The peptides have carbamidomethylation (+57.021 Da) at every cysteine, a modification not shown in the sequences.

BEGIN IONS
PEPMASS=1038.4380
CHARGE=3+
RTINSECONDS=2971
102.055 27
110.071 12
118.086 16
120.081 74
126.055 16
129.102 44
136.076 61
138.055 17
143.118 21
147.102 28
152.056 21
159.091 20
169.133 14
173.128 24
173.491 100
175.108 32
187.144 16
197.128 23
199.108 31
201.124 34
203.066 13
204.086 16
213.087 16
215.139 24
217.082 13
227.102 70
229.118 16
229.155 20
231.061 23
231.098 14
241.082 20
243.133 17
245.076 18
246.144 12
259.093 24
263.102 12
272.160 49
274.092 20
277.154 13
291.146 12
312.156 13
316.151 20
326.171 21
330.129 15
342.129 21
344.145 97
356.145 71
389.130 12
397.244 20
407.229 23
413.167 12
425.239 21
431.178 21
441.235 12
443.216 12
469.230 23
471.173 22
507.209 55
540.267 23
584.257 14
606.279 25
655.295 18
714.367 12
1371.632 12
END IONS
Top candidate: DDIYVSDVEDDGDDTSLDSDLDPEELAGV (fairly high, 90%)
Chemical formula: C128H193N29O61
Calculated monoisotopic mass: 3112.2892 Da
Mass error: +1.0 ppm
Share of listed intensity explained: 37%
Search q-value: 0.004
Protein's organism: Homo sapiens
Measured neutral mass: 3112.292 Da
Peptide ends: one end was not made by the enzyme
Peak annotations: 344.145 -> b3; 356.145 -> PEE internal; 136.076 -> immonium Y; 507.209 -> b4; 175.108 -> y2; 102.055 -> immonium E; 606.279 -> b5; 469.230 -> PEEL internal; 231.061 -> b2; 540.267 -> PEELA internal; 471.173 -> DPEE internal; 342.129 -> DPE internal; 431.178 -> SDVE internal; 326.171 -> LDP internal; 316.151 -> a3; 118.086 -> y1; 203.066 -> a2; 714.367 -> y7; 246.144 -> y3; 389.130 -> GDDT internal; 443.216 -> EELA internal

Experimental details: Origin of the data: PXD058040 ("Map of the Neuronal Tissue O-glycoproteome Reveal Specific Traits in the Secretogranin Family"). The analysed material came from Homo sapiens. Experimental condition: strain: SH-SY5Y; material: conditioned culture medium (secretome); genotype: wild type; medium: serum-free RPMI. Proteolysis was carried out with trypsin. Instrument used: Orbitrap Fusion. Fragmentation used: HCD.